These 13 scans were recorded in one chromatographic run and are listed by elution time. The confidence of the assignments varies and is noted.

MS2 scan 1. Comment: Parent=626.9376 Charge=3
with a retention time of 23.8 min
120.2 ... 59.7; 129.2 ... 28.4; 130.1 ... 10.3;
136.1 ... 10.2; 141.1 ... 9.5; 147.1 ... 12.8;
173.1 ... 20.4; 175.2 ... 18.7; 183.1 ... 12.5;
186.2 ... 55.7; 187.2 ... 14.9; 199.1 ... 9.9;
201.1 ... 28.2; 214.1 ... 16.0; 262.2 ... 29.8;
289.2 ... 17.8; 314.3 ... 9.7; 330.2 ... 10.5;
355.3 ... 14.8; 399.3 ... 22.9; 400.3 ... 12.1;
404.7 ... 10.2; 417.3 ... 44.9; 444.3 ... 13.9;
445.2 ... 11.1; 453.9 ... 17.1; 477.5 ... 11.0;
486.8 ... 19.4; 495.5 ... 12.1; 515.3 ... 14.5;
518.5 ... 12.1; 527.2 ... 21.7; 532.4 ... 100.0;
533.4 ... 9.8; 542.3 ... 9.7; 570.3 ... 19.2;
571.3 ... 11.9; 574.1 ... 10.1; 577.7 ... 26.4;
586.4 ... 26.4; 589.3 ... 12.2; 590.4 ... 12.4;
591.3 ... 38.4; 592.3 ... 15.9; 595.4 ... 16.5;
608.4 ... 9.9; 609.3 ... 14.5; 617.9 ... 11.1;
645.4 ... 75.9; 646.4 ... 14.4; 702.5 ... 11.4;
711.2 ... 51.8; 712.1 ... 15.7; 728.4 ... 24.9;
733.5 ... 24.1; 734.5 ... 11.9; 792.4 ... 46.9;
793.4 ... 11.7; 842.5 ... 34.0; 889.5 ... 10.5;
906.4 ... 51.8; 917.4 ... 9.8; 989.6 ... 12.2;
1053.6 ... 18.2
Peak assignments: y1 147.1; y3 355.3; y5 570.3; y6 733.5; y12 2+ 711.2; b2 214.1; y1-H2O 129.2; y2-NH3 201.1; a2 186.2; Imm-Y 136.1; y6 isotope 734.5
Call: NVEDPTDC(+57.02)DVYSQHAK at M+1, probability 90%
Monoisotopic mass: 1876.7898 Da
Residues the ladder does not order: N1-V2, E3-D4, P5-V10, S12-Q13, H14-A15

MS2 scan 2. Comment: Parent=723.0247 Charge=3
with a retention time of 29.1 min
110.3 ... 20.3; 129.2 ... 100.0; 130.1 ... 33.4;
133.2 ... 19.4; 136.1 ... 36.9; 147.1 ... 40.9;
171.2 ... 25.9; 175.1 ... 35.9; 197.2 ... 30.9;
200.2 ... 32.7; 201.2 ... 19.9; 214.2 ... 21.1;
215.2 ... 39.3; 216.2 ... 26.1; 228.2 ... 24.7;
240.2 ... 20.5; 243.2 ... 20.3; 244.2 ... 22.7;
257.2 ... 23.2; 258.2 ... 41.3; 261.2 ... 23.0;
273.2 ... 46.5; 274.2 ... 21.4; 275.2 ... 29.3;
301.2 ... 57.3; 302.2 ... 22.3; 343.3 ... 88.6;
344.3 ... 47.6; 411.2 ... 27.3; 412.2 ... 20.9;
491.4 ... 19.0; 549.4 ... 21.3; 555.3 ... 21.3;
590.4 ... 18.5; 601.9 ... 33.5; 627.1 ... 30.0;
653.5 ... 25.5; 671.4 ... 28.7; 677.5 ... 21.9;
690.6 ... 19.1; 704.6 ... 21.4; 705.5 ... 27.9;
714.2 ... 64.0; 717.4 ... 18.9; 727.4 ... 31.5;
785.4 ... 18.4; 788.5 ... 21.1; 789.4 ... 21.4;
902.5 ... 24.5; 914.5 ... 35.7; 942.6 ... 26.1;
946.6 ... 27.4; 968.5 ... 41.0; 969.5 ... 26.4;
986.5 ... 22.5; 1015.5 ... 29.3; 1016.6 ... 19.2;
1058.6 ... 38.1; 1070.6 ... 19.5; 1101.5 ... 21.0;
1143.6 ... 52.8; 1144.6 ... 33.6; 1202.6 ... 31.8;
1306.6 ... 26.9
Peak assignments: y1 147.1; y3 2+ 175.1; y5 549.4; y5 2+ 275.2; y8 968.5; b2 214.2; b6 653.5; b8 942.6; b9 1070.6; y1-H2O 129.2; a7 785.4; y6 or y11 2+ 677.5; Imm-Y 136.1; y8 isotope 969.5
Call: GRPLTQC(+57.02)EQQYQQSLTTK at M+1, probability 99%
Monoisotopic mass: 2165.0535 Da
Residues the ladder does not order: G1-R2, P3-Q6, C7-E8, Y11-Q13, S14-L15

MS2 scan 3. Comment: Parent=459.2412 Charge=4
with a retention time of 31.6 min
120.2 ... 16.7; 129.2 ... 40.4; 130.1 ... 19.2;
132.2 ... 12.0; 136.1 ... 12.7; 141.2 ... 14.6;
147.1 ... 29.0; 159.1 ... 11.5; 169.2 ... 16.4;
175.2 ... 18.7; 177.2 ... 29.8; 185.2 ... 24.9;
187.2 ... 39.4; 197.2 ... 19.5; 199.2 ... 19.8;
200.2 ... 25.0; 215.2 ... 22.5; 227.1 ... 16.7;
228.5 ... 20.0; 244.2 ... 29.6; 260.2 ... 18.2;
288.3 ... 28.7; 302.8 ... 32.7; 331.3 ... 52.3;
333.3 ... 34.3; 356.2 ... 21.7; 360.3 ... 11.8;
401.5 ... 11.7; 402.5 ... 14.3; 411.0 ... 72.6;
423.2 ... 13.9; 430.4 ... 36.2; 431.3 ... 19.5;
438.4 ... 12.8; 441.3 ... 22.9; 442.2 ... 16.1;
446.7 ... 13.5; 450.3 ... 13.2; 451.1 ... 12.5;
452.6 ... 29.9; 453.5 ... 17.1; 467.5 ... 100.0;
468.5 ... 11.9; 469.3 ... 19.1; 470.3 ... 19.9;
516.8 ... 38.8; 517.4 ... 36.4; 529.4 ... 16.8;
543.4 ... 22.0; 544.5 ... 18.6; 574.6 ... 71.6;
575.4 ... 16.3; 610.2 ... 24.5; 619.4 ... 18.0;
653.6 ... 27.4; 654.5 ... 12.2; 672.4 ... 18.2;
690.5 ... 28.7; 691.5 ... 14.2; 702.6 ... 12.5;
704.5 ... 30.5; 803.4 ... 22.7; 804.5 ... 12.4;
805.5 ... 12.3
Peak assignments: y1 175.2; y5 2+ 302.8; y7 2+ 411.0; y8 2+ 467.5; y9 2+ 516.8; y10 2+ 574.6; y11 2+ 610.2; y12 2+ 653.6; b3 430.4; b4 529.4; y7-NH3 803.4; a1 177.2; y3 or b2 333.3; Imm-F 120.2; y7-NH3 isotope 804.5
Call: (+57.02)-FKPVSADVITDRDTGR, probability 65%; or anything else, probability 35%

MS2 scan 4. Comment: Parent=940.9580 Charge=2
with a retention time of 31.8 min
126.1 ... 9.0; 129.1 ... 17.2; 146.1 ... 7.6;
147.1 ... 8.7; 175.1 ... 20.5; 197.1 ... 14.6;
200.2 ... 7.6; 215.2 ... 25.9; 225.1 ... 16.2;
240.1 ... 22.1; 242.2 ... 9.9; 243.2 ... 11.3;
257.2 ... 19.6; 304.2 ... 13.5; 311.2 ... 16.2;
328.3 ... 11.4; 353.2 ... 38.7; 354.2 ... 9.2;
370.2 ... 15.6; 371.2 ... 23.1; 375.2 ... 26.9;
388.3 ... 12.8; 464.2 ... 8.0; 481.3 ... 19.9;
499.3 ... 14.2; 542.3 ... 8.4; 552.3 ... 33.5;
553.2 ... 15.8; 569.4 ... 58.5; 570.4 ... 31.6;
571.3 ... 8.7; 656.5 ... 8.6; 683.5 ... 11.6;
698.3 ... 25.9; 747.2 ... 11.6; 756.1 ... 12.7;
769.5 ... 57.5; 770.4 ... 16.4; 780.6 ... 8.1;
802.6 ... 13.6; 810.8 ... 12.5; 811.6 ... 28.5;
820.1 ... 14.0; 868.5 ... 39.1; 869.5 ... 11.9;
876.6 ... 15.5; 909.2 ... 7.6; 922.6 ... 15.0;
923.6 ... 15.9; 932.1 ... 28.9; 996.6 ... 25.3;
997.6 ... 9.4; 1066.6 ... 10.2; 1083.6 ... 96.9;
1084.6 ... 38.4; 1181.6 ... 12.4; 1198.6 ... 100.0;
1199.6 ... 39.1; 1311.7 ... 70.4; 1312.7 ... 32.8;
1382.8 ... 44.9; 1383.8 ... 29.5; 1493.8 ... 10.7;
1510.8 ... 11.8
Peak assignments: y1 175.1; y2 304.2; y3 375.2; y4 569.4; y5 698.3; y6 769.5; y7 868.5; y8 996.6; y9 1083.6; y10 1198.6; y11 1311.7; y11 2+ 656.5; y12 1382.8; y13 1510.8; y13 2+ 756.1; y14 2+ 820.1; y15 2+ 876.6; b2 243.2; b3 371.2; b4 499.3; b6 683.5; y9-NH3 1066.6; y10-NH3 1181.6; y13-NH3 1493.8; b2-H2O 225.1; b3-H2O 353.2; b4-H2O 481.3; b5-H2O 552.3; a2 215.2; a5 or y9 2+ 542.3; b7-H2O or b14-H2O 2+ 780.6; prec-H2O 2+ 932.1; y7 isotope 869.5; y8 isotope 997.6; y9 isotope 1084.6; y10 isotope 1199.6; y12 isotope 1383.8
Call: ELQQALDSQVAEH(+57.02)AER, probability 90%
Monoisotopic mass: 1879.9024 Da
Residues the ladder does not order: none

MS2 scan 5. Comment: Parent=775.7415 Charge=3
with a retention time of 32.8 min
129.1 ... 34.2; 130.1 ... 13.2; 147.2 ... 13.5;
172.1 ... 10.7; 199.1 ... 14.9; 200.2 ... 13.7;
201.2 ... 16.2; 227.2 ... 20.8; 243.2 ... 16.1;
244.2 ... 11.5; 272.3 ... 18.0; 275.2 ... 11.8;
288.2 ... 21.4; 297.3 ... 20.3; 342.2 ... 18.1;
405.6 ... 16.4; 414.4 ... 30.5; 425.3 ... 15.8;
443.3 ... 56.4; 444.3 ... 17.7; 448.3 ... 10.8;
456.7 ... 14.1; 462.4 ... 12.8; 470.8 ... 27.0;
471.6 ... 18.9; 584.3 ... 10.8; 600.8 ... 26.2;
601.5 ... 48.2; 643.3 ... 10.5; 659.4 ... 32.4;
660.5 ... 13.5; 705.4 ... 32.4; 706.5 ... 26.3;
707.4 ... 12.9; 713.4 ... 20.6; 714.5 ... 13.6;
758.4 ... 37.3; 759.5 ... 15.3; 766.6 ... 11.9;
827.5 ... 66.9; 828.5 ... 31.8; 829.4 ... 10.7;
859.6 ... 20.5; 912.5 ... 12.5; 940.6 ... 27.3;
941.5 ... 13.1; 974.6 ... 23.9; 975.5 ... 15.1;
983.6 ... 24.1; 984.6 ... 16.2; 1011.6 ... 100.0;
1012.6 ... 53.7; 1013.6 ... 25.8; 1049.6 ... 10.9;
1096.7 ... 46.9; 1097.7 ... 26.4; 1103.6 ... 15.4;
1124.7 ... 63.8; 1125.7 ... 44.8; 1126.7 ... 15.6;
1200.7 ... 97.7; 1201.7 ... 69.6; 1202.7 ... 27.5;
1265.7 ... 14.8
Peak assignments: y1 147.2; y2 275.2; y4 443.3; y6 659.4; y7 758.4; y8 859.6; y9 974.6; y10 1103.6; y11 1200.7; y11 2+ 600.8; b5 584.3; b6 713.4; b7 827.5; b7 2+ 414.4; b8 940.6; b8 2+ 470.8; b9 1011.6; b10 1124.7; y1-H2O 129.1; a8 912.5; a9 983.6; y4 isotope 444.3; y6 isotope 660.5; y7 isotope 759.5; b7 isotope 828.5; y9 isotope 975.5; b9 isotope 1012.6; b10 isotope 1125.7; y11 isotope 1201.7
Call: IRNEAENLALPEDTVSEPAKK at M+1, probability 99%
Monoisotopic mass: 2323.2020 Da
Residues the ladder does not order: I1-A5, S16-E17, P18-A19

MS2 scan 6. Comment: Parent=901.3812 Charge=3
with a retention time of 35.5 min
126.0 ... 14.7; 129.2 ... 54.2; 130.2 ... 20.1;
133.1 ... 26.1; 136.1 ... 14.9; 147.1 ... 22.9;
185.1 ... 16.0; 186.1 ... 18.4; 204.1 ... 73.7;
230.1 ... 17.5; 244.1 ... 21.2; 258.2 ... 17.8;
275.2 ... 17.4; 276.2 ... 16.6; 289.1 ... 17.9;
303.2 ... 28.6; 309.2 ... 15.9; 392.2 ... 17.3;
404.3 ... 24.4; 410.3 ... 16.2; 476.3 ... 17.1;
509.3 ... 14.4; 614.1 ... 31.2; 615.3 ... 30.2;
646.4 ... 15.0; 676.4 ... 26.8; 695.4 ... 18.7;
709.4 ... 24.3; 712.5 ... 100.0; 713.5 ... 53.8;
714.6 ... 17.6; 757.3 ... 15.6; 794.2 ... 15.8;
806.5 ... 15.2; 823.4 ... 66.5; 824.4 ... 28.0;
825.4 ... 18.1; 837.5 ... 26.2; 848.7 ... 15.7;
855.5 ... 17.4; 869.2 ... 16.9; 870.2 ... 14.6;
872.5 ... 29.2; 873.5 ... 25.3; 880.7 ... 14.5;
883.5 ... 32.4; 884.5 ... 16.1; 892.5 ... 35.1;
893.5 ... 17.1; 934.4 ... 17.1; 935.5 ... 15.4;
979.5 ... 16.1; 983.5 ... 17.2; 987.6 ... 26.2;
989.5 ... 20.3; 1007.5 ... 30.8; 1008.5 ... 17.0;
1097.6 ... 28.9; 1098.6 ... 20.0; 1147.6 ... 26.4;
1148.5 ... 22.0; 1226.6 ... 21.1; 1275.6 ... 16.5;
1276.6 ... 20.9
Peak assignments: y1 147.1; y2 204.1; y3 303.2; y4 404.3; y6 615.3; y7 712.5; y8 872.5; y9 987.6; y10 1147.6; y12 1275.6; b2 289.1; b5 676.4; b6 823.4; b7 983.5; b8 1097.6; b9 1226.6; b9 2+ 614.1; y1-H2O 129.2; y7-NH3 695.4; y7 isotope 713.5; b6 isotope 824.4; b8 isotope 1098.6; y10 isotope 1148.5
Call: KC(+57.02)QC(+57.02)VFC(+57.02)NEVTGAC(+57.02)DC(+57.02)PPNTVGK at M+1, probability 99%
Monoisotopic mass: 2700.1223 Da
Residues the ladder does not order: K1-C2, Q3-V5, V10-T11, G12-A13, P18-N19

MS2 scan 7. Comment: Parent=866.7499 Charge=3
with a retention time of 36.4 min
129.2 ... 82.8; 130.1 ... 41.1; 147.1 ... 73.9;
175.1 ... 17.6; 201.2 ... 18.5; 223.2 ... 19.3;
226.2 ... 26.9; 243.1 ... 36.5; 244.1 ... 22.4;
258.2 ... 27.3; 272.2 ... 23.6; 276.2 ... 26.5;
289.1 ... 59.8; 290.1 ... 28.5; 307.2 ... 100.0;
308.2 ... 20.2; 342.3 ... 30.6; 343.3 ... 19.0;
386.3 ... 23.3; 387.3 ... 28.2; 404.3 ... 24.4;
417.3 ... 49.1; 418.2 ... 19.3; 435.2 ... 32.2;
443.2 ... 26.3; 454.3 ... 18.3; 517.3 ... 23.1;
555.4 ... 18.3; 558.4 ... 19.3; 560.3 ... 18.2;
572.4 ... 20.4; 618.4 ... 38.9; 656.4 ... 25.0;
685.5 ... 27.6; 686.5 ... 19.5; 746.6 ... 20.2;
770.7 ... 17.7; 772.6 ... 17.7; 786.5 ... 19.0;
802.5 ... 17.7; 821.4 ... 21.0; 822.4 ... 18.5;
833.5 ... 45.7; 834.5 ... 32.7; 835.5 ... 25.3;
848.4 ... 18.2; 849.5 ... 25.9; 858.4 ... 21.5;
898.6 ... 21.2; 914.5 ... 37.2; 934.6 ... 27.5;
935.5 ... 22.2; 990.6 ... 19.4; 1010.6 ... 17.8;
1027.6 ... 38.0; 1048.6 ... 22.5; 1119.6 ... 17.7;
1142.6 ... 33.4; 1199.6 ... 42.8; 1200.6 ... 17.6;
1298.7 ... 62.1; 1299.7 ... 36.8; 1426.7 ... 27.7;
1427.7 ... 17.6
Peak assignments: y1 147.1; y2 276.2; y3 404.3; y4 517.3; y5 618.4; y6 746.6; y7 833.5; y7 2+ 417.3; y8 934.6; y9 1048.6; b2 243.1; b3 342.3; b4 443.2; b5 572.4; b6 685.5; b7 772.6; b10 1119.6; b10 2+ 560.3; b18 2+ 990.6; y1-H2O 129.2; y2-H2O 258.2; y3-H2O 386.3; b2-NH3 226.2; b5-NH3 555.4
Call: NKVTELSM(+15.99)SLNDSNNTSQTLQEK at M+1, probability 99%
Monoisotopic mass: 2596.2286 Da
Residues the ladder does not order: N1-K2, M8-L10, N11-N14

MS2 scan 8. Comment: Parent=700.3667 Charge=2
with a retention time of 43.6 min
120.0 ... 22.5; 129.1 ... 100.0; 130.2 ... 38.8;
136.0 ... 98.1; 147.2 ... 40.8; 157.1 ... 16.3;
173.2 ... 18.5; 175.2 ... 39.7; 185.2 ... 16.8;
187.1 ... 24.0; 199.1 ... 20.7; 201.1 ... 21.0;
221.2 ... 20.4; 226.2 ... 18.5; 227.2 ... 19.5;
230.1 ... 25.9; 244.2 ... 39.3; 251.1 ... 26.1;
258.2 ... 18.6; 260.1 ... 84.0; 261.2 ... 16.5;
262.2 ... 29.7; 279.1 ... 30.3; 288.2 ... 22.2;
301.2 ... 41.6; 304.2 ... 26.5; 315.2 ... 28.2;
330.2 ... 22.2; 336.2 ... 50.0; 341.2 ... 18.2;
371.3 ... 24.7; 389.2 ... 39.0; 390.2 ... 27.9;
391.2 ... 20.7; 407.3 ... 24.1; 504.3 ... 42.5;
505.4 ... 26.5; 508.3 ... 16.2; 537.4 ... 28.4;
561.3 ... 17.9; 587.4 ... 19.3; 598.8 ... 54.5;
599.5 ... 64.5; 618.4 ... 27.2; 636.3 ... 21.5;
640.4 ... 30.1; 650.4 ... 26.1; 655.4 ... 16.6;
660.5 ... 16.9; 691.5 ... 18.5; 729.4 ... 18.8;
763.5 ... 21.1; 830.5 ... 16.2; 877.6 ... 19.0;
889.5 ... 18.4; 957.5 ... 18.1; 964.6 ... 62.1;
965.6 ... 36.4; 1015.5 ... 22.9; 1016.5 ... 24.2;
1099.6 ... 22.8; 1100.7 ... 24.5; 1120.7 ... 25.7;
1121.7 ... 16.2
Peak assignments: y1 147.2; y2 262.2; y4 537.4; y5 650.4; y6 763.5; y7 877.6; y8 964.6; y10 1120.7; b2 279.1; b3 336.2; b6 636.3; y1-H2O 129.1; b5-H2O 504.3; a2 251.1; a4 407.3; Imm-F 120.0; y8 isotope 965.6; y10 isotope 1121.7
Call: YDGVSNLLFKDK at M+1, probability 99%
Monoisotopic mass: 1397.7191 Da
Residues the ladder does not order: Y1-D2, F9-K10

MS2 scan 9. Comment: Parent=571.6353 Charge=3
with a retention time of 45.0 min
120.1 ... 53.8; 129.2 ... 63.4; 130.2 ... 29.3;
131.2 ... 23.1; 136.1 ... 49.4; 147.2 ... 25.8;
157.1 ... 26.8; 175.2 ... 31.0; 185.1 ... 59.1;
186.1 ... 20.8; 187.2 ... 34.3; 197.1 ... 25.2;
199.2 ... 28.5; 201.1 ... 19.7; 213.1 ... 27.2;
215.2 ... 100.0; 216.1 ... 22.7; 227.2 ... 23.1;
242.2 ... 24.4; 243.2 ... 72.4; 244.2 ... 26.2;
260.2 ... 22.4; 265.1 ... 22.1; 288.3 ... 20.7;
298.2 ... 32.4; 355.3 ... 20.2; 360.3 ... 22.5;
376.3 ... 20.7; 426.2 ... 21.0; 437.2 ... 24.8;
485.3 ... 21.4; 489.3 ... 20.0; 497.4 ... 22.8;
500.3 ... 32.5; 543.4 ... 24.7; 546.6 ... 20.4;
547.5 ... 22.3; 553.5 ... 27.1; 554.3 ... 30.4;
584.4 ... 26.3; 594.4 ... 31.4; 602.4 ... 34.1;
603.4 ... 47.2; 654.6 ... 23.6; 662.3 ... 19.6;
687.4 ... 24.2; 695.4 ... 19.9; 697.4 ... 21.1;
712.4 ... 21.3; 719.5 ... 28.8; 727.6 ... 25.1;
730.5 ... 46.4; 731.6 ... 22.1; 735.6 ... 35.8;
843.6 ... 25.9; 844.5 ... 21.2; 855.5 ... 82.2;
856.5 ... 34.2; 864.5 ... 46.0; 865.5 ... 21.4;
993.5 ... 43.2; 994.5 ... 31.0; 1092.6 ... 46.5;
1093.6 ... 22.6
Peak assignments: y1 147.2; y5 594.4; y8 864.5; y9 993.5; y9 2+ 497.4; y10 1092.6; y11 2+ 603.4; y13 2+ 735.6; b2 243.2; b6 719.5; y1-H2O 129.2; b4-H2O 489.3; b5-H2O 602.4; a2 215.2; Imm-F 120.1; Imm-Y 136.1; y8 isotope 865.5; y9 isotope 994.5; y10 isotope 1093.6
Call: LEYTIVEGNVGDKFK at M+1, probability 99%
Monoisotopic mass: 1710.8829 Da
Residues the ladder does not order: L1-E2, Y3-T4, G8-V10, G11-F14

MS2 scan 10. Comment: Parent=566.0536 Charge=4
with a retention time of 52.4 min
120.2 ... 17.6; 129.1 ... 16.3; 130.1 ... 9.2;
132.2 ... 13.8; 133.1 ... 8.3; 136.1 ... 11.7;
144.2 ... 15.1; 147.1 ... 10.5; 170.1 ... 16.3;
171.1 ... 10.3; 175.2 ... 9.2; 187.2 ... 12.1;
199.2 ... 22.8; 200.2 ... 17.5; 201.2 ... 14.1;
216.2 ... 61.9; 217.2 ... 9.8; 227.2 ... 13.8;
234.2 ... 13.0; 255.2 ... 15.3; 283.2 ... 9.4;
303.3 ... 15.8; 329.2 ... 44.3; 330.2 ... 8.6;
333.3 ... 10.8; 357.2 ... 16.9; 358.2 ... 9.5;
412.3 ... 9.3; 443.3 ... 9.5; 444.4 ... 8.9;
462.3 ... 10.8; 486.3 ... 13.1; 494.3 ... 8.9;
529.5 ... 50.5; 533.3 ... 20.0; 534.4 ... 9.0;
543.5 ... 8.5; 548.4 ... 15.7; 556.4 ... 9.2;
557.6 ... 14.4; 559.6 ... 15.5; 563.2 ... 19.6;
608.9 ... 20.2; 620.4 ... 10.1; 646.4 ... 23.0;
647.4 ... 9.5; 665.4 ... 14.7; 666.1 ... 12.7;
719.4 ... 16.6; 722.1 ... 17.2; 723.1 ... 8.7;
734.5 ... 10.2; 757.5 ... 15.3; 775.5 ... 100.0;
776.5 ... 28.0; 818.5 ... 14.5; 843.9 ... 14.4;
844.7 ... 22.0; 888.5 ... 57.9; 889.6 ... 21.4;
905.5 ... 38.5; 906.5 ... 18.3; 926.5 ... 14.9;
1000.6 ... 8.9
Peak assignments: y1 175.2; y2 303.3; y10 2+ 559.6; y11 2+ 608.9; y12 2+ 665.4; y15 2+ 843.9; b15 2+ 757.5; y13 2+ or b14 2+ 722.1; y7 or b8 818.5; Imm-F 120.2
Call: SGNDSIPFLLVGNKADLTDKR at M+1, probability 90%
Monoisotopic mass: 2259.1859 Da
Residues the ladder does not order: S1-I6, P7-L9, G12-A15, D16-D19

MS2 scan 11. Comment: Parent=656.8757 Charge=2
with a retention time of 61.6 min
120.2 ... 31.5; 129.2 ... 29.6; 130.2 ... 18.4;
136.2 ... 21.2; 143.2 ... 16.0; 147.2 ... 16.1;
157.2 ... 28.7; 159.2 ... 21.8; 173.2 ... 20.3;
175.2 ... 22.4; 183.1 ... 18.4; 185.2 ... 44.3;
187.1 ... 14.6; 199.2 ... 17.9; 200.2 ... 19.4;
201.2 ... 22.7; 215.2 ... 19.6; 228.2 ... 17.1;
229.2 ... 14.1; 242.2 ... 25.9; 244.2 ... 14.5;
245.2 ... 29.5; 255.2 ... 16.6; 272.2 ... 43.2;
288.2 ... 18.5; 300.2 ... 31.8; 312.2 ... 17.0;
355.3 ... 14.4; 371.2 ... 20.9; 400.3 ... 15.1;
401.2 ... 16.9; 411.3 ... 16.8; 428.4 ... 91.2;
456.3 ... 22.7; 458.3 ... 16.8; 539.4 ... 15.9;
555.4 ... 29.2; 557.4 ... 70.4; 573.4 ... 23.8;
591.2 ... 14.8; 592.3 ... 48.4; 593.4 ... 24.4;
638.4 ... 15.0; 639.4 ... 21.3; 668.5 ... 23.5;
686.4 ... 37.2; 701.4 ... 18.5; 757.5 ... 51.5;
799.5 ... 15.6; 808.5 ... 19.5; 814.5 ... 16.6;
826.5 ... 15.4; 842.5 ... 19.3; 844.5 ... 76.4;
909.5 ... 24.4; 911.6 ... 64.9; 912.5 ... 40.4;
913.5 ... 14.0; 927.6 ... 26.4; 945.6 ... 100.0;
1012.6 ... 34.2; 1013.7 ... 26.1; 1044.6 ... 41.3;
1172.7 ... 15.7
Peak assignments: y1 175.2; y2 288.2; y6 701.4; y7 814.5; y8 911.6; y9 1012.6; b2 300.2; b3 401.2; y1-H2O 157.2; y3-NH3 400.3; a2 272.2; y4-H2O or y8 2+ 456.3; y8 isotope 912.5; y9 isotope 1013.7
Call: WLTPLLNGEIR at M+1, probability 90%
Monoisotopic mass: 1310.7347 Da
Residues the ladder does not order: W1-L2, L6-E9

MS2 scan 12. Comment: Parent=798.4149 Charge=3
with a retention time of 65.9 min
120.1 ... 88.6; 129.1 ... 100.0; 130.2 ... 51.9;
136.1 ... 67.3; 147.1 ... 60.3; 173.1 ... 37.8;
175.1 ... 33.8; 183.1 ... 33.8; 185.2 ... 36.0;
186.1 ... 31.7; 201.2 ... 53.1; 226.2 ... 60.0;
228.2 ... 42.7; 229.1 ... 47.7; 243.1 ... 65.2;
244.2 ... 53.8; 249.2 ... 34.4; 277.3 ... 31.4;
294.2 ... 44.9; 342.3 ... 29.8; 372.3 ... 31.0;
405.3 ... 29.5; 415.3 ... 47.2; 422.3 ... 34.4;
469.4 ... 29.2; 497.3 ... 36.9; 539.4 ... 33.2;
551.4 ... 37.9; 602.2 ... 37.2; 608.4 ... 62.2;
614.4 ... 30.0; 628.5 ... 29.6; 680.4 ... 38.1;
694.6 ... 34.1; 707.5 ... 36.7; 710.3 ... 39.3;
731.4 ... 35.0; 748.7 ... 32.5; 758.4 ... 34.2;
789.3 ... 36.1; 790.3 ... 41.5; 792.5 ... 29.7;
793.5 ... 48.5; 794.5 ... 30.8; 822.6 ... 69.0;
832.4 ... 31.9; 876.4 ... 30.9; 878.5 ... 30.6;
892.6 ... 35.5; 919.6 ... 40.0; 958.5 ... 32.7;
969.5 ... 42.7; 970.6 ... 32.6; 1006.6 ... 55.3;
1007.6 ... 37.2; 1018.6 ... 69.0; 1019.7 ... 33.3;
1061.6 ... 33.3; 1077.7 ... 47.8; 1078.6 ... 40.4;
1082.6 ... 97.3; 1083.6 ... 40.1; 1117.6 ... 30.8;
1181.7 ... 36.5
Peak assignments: y1 147.1; y4 551.4; y5 680.4; y6 793.5; y7 892.6; y8 1006.6; y9 1077.7; b7 731.4; y1-H2O 129.1; b2-H2O 226.2; b5-H2O 469.4; b11 2+ or b6 602.2; Imm-Y 136.1; y6 isotope 794.5; y8 isotope 1007.6; y9 isotope 1078.6
Call: DKATADEVEENLANVLELYKK at M+1, probability 98%
Monoisotopic mass: 2391.2169 Da
Residues the ladder does not order: D1-E7, V8-L12, L18-K20

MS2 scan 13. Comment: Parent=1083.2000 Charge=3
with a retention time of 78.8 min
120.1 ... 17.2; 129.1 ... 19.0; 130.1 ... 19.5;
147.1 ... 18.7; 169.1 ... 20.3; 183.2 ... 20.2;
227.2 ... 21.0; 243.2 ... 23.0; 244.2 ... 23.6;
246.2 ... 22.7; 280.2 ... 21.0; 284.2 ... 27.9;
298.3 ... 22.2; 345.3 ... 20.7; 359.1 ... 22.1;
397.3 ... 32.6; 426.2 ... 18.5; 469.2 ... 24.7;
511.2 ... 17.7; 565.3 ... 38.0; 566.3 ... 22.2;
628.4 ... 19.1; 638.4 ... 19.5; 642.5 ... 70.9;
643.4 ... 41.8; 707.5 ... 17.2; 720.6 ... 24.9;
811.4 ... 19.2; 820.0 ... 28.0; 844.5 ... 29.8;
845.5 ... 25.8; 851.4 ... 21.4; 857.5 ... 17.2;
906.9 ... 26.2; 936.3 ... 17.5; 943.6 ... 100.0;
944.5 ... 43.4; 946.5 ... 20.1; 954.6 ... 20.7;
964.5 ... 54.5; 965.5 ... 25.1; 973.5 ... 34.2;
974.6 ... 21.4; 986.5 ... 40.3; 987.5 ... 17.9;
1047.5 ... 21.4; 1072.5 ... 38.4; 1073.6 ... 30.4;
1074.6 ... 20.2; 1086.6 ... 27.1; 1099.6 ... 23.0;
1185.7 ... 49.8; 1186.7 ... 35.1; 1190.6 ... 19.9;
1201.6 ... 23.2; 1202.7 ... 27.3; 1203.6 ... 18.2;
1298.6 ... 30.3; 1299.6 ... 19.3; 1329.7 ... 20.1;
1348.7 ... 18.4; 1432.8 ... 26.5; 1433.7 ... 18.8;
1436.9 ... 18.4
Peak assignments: y1 147.1; y2 246.2; y3 345.3; y6 642.5; y8 844.5; y9 973.5; y10 1086.6; y11 1201.6; y13 1329.7; b3 284.2; b4 397.3; b11 1072.5; y1-H2O 129.1; y1-NH3 130.1; b2-H2O 169.1; b6-H2O or b12 2+ 565.3; y17 2+ or b9-NH3 851.4; Imm-F 120.1; y9 isotope 974.6; b11 isotope 1073.6
Call: DAPISVLGDFGGC(+57.02)ISGASVNGADLESDPSIVVK at M+1, probability 85%; or anything else, probability 15%
Monoisotopic mass: 3245.5762 Da
Residues the ladder does not order: D1-P3, S5-G11, G12-N20, G21-A22, S26-D27, P28-I30

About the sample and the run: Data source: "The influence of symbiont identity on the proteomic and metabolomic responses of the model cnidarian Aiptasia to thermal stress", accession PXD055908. The sample is from Exaiptasia diaphana. Experimental condition: material: host tissue fraction (symbionts removed). Digestion was done with trypsin. Acquisition details: instrument Orbitrap Fusion Lumos, fragmentation HCD. Fragment tolerance: 0.5 m/z.